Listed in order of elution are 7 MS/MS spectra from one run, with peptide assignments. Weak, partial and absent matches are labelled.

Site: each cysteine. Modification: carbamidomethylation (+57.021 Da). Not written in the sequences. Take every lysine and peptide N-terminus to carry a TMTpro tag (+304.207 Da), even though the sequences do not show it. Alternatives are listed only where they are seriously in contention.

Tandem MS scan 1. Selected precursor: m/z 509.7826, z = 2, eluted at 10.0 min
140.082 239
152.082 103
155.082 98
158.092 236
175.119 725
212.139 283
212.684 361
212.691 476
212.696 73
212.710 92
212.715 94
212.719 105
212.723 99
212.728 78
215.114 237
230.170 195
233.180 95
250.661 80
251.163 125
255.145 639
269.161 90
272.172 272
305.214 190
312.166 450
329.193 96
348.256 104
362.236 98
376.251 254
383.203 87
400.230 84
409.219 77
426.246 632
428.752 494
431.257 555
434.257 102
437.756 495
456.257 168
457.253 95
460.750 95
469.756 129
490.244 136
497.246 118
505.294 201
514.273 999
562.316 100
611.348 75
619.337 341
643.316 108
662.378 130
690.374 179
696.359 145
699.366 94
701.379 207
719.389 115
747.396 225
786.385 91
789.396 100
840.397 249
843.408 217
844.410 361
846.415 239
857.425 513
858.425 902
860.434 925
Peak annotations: 514.273 (y6), 175.119 (y1), 255.145 (y2-NH3), 312.166 (y3-NH3), 619.337 (b4), 272.172 (y2), 376.251 (b1), 158.092 (y1-NH3), 747.396 (b6), 505.294 (b2), 305.214 (whole tag), 690.374 (b5), 662.378 (a5), 497.246 (y6-NH3), 643.316 (y7), 348.256 (a1), 562.316 (b3), 329.193 (y3), 457.253 (y5), 383.203 (y4-NH3), 400.230 (y4)
ID: AEGGAGPR [98%]

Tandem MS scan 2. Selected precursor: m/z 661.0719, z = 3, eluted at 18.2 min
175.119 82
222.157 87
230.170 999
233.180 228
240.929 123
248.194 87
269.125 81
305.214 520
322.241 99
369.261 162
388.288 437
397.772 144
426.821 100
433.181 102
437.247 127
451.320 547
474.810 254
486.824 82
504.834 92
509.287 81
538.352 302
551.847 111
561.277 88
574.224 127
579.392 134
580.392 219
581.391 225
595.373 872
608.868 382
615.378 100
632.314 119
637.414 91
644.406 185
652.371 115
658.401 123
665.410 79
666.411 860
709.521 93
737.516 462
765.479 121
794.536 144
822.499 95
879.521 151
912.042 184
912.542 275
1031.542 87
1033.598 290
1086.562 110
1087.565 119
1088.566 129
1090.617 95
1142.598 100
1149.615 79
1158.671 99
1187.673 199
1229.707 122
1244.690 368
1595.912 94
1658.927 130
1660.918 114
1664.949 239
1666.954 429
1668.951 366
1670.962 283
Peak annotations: 595.373 (y3), 666.411 (y4), 451.320 (y1), 305.214 (whole tag), 737.516 (b1), 608.868 (b8++), 1244.690 (y12), 538.352 (y2), 1033.598 (y9), 474.810 (b4++), 1187.673 (y11), 369.261 (b1++), 879.521 (y7), 397.772 (b2++), 794.536 (b2), 658.401 (b9++), 765.479 (y5), 551.847 (b6++), 822.499 (y6), 1090.617 (y10), 709.521 (a1), 269.125 (int GPGG)
ID: KGPGPGGGVAGSK [99%]

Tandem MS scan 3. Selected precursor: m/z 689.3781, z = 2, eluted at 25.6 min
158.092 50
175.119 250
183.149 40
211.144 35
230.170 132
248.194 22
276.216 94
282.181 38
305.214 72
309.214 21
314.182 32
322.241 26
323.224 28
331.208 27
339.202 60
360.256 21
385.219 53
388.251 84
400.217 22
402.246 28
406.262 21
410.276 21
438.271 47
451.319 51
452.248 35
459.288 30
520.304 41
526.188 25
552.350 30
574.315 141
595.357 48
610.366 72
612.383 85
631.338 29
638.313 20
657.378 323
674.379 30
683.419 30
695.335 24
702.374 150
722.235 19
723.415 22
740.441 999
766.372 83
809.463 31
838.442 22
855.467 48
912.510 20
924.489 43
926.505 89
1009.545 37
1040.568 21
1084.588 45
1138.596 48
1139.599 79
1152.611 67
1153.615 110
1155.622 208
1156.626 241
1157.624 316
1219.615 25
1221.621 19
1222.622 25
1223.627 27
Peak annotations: 740.441 (y8), 657.378 (precursor-CH4SO++), 175.119 (y1), 702.374 (b5-CH4SO), 574.315 (b3-CH4SO), 926.505 (y10), 612.383 (y6), 766.372 (b5), 305.214 (whole tag), 339.202 (int GAPL), 385.219 (y4-NH3), 158.092 (y1-NH3), 595.357 (y6-NH3), 855.467 (y9), 438.271 (int PLAGV), 282.181 (int APL), 452.248 (b1), 314.182 (y3-NH3), 459.288 (b2-CH4SO), 683.419 (y7), 631.338 (b4-CH4SO), 402.246 (y4), 331.208 (y3), 695.335 (b4), 723.415 (y8-NH3), 838.442 (y9-NH3), 1040.568 (b9-CH4SO), 638.313 (b3), 912.510 (b7-CH4SO)
ID: M(+15.99)ADGAPLAGVR [99%]

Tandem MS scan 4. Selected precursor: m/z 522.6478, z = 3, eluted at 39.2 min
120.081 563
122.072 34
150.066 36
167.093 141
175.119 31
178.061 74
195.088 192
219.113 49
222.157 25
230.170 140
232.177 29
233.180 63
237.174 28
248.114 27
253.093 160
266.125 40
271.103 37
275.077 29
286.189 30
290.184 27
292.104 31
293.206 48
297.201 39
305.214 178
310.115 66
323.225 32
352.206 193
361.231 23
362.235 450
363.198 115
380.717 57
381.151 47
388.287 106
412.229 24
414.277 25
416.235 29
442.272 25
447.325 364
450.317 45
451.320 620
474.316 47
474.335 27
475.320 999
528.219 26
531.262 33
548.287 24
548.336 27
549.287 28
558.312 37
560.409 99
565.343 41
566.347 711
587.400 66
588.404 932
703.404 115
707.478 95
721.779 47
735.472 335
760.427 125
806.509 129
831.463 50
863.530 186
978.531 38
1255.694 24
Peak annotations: nothing assigned
ID: unknown

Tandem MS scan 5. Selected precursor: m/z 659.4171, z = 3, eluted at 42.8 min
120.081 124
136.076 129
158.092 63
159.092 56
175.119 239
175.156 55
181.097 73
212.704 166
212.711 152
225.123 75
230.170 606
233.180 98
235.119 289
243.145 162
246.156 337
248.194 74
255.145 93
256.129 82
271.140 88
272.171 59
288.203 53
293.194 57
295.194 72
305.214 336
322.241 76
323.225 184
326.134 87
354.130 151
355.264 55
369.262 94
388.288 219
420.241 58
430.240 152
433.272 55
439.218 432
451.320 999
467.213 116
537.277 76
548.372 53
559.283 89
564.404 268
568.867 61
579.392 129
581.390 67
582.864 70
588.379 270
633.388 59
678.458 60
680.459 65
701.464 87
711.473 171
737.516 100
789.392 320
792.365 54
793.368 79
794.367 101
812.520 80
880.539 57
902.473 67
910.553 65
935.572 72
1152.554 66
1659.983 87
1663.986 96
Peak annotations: 451.320 (y1), 305.214 (whole tag), 564.404 (y2), 711.473 (y3), 120.081 (imm. F), 737.516 (b1), 369.262 (b1++), 812.520 (y4), 582.864 (b5++), 633.388 (b6++)
ID: KVAEQTFIK [80%]

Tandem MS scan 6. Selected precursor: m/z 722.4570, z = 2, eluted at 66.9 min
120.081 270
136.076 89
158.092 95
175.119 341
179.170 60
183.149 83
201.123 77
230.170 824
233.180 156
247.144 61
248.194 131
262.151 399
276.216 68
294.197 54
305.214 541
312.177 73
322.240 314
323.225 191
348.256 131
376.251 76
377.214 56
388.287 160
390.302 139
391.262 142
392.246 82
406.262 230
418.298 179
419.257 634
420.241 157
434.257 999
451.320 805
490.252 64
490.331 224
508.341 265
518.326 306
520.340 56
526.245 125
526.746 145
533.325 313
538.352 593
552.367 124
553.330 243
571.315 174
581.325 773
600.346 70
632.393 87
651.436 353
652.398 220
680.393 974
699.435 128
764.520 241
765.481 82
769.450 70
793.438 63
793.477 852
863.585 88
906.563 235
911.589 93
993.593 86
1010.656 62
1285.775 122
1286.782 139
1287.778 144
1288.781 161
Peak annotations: 434.257 (b1), 680.393 (b3), 793.477 (b4), 451.320 (y1), 581.325 (b2), 538.352 (y2), 305.214 (whole tag), 651.436 (y3), 120.081 (imm. F), 553.330 (a2), 764.520 (y4), 906.563 (b5), 406.262 (a1), 652.398 (a3), 863.585 (y5), 993.593 (b6), 765.481 (a4), 201.123 (int LS), 1010.656 (y6), 247.144 (int FV), 520.340 (y2-H2O)
ID: EFVLLSK [90%]

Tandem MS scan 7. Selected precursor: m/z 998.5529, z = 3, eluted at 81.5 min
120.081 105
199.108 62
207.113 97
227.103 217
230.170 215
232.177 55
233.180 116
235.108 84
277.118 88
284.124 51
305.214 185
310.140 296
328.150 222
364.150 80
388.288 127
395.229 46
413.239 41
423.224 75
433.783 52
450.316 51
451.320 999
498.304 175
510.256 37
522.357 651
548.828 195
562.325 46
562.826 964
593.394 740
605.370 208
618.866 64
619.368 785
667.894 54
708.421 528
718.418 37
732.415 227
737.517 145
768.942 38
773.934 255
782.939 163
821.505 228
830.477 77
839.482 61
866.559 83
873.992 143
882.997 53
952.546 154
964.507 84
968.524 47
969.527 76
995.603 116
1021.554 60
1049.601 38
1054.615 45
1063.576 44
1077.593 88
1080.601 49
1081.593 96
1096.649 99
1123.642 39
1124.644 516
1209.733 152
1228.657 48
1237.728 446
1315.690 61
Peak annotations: 451.320 (y1), 562.826 (b4++), 619.368 (b5++), 593.394 (y3), 522.357 (y2), 708.421 (y4), 1124.644 (b4), 1237.728 (b5), 310.140 (int PET-H2O), 773.934 (b8-H2O++), 821.505 (y5), 732.415 (b7++), 328.150 (int PET), 227.103 (int PE), 305.214 (whole tag), 498.304 (b3++), 782.939 (b8++), 952.546 (y6), 1209.733 (a5), 737.517 (b1), 873.992 (b10-H2O++), 995.603 (b3), 120.081 (imm. F), 1096.649 (a4), 207.113 (int SF-CO), 1081.593 (y7), 277.118 (int FE), 235.108 (int SF), 866.559 (b2), 364.150 (int SFE), 830.477 (b9-H2O++), 199.108 (int PE-CO), 839.482 (b9++), 1315.690 (y9), 667.894 (b6++), 882.997 (b10++), 433.783 (b2++), 1228.657 (y8), 1063.576 (y7-H2O)
ID: KEEEIPETISFEMLDAAK picked at isotope +1 [90%]

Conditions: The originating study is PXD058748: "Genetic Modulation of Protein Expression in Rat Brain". Species sampled: Rattus norvegicus. Conditions of this sample: material: whole brain. The proteins underwent trypsin digestion. The spectra come from Orbitrap Fusion, and fragmentation was by HCD.